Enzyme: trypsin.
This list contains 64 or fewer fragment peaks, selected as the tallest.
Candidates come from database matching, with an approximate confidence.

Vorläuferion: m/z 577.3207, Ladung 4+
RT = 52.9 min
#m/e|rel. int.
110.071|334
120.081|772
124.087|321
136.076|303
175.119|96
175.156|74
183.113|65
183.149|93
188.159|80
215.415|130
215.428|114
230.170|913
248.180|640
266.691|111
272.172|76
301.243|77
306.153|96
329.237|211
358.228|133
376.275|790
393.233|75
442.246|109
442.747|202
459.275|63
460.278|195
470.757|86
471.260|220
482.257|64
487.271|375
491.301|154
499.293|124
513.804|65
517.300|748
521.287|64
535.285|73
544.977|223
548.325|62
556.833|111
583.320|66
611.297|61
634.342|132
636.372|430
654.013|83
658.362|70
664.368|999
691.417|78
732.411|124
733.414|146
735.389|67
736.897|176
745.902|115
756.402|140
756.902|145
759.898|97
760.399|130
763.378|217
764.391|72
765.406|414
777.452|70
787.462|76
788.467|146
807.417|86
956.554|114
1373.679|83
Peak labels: y1 at 376.275, y2 at 491.301, y4 at 691.417, y5 at 788.467, y7 at 956.554, y8^2+ at 556.833, y12^2+ at 736.897, y13^2+ at 765.406, b1 at 329.237, b2 at 460.278, b3 at 517.300, b4 at 664.368, b5 at 777.452, b13^2+ at 759.898, y8-NH3^2+ at 548.325, y13-H2O^2+ at 756.402, b3-H2O at 499.293, a1 at 301.243, a4 at 636.372, imm F at 120.081, intact tag at 230.170, y13-H2O^2+ iso1 at 756.902, b13^2+ iso1 at 760.399
Candidate sequences:
#1 [TMT6plex]-VMGFIGGTSDRPAPISDK[TMT6plex]	0.99
Chemical formula: C96[13C]8H170N24[15N]2O30S
Theoretical neutral mass: 2305.2506 Da
Precursor error: +1.3 ppm
Neutral mass: 2305.254 Da